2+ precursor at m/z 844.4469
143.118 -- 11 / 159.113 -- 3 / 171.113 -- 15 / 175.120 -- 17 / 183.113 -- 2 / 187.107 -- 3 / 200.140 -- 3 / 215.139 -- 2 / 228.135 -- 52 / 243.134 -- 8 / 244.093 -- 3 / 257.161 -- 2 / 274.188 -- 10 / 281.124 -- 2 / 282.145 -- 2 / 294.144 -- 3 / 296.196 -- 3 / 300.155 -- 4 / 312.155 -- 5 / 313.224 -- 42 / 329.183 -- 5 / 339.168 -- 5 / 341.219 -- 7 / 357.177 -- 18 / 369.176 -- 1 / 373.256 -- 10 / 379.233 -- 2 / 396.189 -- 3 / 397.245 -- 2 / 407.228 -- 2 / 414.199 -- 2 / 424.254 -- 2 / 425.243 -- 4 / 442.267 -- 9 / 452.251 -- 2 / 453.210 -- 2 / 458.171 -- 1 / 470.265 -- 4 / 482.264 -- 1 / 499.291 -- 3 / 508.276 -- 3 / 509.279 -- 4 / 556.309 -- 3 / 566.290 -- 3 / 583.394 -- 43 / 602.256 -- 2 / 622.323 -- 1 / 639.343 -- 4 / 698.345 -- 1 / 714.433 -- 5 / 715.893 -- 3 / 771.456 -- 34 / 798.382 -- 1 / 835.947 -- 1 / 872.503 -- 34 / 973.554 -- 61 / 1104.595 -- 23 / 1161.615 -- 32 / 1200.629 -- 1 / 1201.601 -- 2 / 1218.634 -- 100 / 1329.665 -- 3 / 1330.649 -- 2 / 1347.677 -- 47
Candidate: LGGLEGGMTTGMPIVVR
Confidence: 99%
PTMs: none | Molecular formula: C72H126N20O22S2 | Calculated monoisotopic mass: 1686.8797 Da | Error: -0.3 ppm | Explained intensity: 89% | Protein: Chorismate synthase (aroC, P31104) | Measured neutral mass: 1686.879 Da | Stretches of unproven order: L1-G2, P13-I14
Identified fragments:
a2	143.118
b2	171.113
y1	175.120
a3	200.140
LE-CO internal	215.139
b3	228.135
LE internal	243.134
EGG internal	244.093
y2-NH3	257.161
y2	274.188
GLE-H2O internal	282.145
GLE internal	300.155
a4	313.224
b4	341.219
GGLE internal	357.177
y3	373.256
a5	442.267
b5-H2O	452.251
b5	470.265
b7-H2O	566.290
y5	583.394
y6	714.433
y7	771.456
b9-H2O	798.382
y8	872.503
y9	973.554
y10	1104.595
y11	1161.615
y12-H2O	1200.629
y12-NH3	1201.601
y12	1218.634
y13-H2O	1329.665
y13-NH3	1330.649
y13	1347.677

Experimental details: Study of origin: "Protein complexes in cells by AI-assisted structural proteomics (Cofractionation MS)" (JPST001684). Sampled organism(s): Bacillus subtilis subsp. subtilis str. 168. Protease for the digest: trypsin. The spectra were recorded on Q Exactive.